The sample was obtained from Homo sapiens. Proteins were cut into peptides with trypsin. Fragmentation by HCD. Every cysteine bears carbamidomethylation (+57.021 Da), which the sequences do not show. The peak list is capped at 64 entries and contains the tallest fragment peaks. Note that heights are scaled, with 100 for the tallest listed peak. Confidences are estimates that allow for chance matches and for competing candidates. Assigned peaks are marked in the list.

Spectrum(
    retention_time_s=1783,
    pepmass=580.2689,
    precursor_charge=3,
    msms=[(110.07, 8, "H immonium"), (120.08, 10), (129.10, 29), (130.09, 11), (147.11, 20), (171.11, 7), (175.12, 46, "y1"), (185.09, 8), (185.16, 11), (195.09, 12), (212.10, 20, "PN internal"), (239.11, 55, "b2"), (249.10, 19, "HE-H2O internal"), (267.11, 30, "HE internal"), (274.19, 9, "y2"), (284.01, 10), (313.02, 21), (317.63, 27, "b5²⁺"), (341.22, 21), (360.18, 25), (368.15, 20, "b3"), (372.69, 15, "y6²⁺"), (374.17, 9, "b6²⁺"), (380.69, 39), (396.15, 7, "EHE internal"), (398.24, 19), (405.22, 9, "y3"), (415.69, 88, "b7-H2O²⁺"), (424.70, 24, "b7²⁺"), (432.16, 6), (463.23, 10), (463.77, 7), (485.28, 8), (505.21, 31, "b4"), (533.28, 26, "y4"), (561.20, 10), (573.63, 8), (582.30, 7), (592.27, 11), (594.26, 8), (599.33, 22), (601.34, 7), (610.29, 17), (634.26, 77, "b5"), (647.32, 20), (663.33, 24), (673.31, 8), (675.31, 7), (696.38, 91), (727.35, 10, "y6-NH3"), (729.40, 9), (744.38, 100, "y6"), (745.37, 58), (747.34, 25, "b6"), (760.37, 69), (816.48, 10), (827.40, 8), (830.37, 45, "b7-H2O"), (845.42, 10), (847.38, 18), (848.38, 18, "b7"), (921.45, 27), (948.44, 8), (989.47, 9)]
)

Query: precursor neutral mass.
1737.785 Da, which is the difference m/z − 1.00728 multiplied by 3.

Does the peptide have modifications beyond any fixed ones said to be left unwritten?
Yes; oxidation on M8.

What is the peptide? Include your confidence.
THEHEITM(ox)PNQMVR (prob. 0.99)